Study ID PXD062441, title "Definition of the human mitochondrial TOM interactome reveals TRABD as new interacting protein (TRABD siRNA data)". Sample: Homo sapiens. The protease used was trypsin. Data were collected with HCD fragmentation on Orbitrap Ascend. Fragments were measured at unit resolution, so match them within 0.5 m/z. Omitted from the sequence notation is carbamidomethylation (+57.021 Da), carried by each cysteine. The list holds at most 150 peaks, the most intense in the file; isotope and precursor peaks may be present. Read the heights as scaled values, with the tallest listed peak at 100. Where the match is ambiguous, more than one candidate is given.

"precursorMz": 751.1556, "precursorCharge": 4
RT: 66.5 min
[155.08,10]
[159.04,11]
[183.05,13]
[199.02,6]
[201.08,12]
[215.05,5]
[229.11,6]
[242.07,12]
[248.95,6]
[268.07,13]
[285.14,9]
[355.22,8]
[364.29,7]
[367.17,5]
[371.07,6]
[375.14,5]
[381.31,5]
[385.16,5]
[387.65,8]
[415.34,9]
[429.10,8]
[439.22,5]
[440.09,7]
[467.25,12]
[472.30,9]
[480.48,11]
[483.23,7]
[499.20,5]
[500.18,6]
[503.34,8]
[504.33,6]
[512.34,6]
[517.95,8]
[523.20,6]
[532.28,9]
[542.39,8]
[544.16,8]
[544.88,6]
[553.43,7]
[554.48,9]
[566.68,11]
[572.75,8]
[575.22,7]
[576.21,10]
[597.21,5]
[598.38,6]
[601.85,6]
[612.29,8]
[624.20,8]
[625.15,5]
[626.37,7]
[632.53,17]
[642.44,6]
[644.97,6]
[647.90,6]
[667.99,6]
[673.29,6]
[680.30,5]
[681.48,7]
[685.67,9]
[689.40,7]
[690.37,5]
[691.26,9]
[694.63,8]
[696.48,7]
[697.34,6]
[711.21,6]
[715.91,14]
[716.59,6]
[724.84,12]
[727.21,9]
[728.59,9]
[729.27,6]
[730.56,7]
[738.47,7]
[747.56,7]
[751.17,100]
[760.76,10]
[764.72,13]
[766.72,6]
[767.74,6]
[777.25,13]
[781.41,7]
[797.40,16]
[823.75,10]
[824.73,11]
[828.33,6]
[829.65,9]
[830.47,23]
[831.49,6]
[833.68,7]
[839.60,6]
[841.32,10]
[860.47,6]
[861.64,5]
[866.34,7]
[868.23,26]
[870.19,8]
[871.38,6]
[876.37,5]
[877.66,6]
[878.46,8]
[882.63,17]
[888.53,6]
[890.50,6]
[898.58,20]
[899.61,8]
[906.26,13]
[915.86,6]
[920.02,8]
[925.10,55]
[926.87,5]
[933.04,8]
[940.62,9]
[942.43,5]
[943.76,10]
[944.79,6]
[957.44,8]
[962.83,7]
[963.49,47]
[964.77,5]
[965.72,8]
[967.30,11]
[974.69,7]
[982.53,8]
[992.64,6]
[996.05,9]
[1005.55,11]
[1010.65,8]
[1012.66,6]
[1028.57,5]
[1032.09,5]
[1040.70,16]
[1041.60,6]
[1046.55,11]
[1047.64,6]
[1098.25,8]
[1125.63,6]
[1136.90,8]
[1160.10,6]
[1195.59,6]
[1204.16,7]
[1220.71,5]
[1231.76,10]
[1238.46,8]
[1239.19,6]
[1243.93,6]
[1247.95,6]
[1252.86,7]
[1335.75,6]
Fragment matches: y1 +K[+8.0142] 155.08 | y3 +VI 367.17 | y4 +L 480.48 | y6 +VD 694.63 | y8 +GF 898.58 | y16^2 882.63 | y17^2 +T 933.04 | y22^3 830.47 | y23^3 +L 868.23 | y26^3 +DGN 963.49 | b2 +ID 229.11 | b6 612.29 | b8 +VR[+10.0083] 877.66 | b9 +P 974.69 | b12 +YTP 1335.75 | b22^2 1204.16 | y2 or b3-18 268.07 | b13^2 or y13-18^2 724.84 | y8+i 899.61
Assignment: IDGNLVVR[+10.0083]PYTPISSDDDK[+8.0142]GFVDLVIK[+8.0142]
Estimated confidence: almost certain, 99%
Modified residues: a heavy SILAC label on R8, a heavy SILAC label on K19 and a heavy SILAC label on K27
Formula: C116[13C]18H215N25[15N]8O43
Explained intensity: 18%
Source protein: NADH-cytochrome b5 reductase 3 (CYB5R3, P00387)
Residues: 85-111
Protein's organism: Homo sapiens
Precursor neutral mass: 3000.593 Da
Stretches of unproven order: G3-N4, V7-R8, I13-K19, G20-F21, V25-I26